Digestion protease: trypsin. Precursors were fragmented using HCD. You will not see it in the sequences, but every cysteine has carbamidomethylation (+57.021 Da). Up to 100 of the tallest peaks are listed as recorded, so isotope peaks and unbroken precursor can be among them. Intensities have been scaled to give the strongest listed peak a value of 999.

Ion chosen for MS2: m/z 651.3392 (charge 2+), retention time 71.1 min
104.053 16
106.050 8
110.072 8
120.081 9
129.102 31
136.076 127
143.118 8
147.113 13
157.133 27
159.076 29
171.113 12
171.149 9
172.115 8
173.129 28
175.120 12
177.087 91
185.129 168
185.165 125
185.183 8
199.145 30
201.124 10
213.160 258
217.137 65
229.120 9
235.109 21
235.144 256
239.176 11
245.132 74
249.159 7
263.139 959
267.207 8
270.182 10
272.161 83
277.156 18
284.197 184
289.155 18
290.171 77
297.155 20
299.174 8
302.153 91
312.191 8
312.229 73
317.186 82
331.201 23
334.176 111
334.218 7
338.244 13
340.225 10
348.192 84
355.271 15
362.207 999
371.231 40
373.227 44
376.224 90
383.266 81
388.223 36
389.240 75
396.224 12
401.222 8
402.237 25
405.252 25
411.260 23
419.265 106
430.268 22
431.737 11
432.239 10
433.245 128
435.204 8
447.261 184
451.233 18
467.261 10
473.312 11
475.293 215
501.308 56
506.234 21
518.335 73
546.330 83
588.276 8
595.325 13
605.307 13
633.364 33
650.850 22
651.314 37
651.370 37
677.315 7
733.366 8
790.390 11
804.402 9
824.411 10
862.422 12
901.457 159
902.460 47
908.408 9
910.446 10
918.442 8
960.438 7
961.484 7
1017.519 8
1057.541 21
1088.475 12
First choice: MLGVPAQVAQCK (0.80)
Peak annotations:
* 104.053 = M immonium
* 129.102 = y1-H2O
* 147.113 = y1
* 217.137 = a2
* 245.132 = b2
* 302.153 = b3
* 373.227 = a4
* 401.222 = b4
* 435.204 = y3
* 451.233 = y8²⁺
* 506.234 = y4
* 588.276 = y5-NH3
* 605.307 = y5
* 733.366 = y6
* 804.402 = y7
* 901.457 = y8
* 902.460 = y8+i
* 1057.541 = y10